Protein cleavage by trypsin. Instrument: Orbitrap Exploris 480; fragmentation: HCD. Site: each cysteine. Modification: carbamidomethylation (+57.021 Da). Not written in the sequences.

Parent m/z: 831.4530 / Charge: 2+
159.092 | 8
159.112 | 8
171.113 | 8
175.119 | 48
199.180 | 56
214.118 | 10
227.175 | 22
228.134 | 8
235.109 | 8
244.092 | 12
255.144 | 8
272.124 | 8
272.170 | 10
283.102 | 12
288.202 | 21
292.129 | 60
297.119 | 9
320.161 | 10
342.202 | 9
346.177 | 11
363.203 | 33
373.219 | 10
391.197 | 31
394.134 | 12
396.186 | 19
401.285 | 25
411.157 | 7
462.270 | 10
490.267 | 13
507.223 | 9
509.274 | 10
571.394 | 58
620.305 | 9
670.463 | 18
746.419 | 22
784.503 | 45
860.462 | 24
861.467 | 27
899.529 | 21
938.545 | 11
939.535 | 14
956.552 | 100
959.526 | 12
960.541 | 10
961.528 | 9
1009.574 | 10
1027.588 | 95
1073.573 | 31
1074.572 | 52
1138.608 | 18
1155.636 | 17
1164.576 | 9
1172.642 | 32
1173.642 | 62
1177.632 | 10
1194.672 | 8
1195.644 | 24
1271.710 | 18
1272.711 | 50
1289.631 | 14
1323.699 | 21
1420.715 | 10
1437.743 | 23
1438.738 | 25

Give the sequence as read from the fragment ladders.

Neutral mass 1660.891 Da (precursor m/z 831.4530, 2+).

y ladder as read from the C-terminus, with water plus a proton (19.018) as the base:
y1 175.119: +156.101 = R
y2 272.170: +97.051 = P
y3 373.219: +101.049 = T
y(n) 746.419: +373.200 = an unassigned stretch
y(n) 860.462: +114.043 = N
y(n) 959.526: +99.064 = V
y(n) 1073.573: +114.047 = N
y(n) 1172.642: +99.069 = V
y(n) 1271.710: +99.068 = V
Intact peptide (MH+) less the final y ion: 390.19 = an unassigned stretch

For the b series, read from the N-terminus and start from a proton (1.007):
b(n) 292.129: +291.122 = a gap, perhaps Q + Y
b(n) 391.197: +99.068 = V
b(n) 490.267: +99.070 = V

Partial sequence: [291.122 Da]VVVNVN[373.200 Da]TPR.

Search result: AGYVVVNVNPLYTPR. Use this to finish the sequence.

AGY weighs 291.122, for the gap of 291.122.
PLY weighs 373.200, for the gap of 373.200.
The peptide's calculated mass is 1660.894 Da.

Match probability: 0.99
What each peak is: 292.129 b3, 175.119 y1, 363.203 a4, 1172.642 y10, 391.197 b4, 1073.573 y9, 860.462 y7, 746.419 y6, 1271.710 y11, 490.267 b5, 959.526 y8, 462.270 a5, 373.219 y3, 320.161 int GYV, 272.170 y2, 255.144 y2-NH3